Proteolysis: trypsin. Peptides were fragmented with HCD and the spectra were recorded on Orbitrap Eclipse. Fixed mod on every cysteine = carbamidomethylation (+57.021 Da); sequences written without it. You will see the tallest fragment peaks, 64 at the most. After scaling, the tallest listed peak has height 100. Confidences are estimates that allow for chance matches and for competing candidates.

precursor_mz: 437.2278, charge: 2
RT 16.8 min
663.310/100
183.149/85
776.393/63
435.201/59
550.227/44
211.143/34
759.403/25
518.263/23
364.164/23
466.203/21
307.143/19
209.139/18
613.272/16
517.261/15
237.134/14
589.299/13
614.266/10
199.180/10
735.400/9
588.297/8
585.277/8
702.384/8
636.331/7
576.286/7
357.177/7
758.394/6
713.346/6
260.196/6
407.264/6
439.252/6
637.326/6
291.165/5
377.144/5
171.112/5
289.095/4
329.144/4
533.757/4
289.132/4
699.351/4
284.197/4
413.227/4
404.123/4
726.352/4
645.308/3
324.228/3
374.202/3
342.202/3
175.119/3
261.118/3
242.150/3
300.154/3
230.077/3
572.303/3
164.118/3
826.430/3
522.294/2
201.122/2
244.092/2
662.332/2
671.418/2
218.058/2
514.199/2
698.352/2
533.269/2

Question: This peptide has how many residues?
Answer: A total of 8 residues.

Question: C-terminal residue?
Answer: Lysine, K.

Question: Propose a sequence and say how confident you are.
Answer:
1) PLLDAGCK (99%)

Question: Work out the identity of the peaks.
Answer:
- y2, 307.143
- y3, 364.164
- y4, 435.201
- y5, 550.227
- y6, 663.310
- y7, 776.393
- b2, 211.143
- b3, 324.228
- b4, 439.252
- y2-H2O, 289.132
- a2, 183.149
- internal GC, 218.058
- internal DAG, 244.092
- internal AGC, 289.095
- internal LDA, 300.154
- internal LLD, 342.202
- internal LDAG, 357.177
- internal DAGC, 404.123

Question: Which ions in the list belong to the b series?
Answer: b2, b3 and b4.

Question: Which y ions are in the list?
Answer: y2, y3, y4, y5, y6 and y7.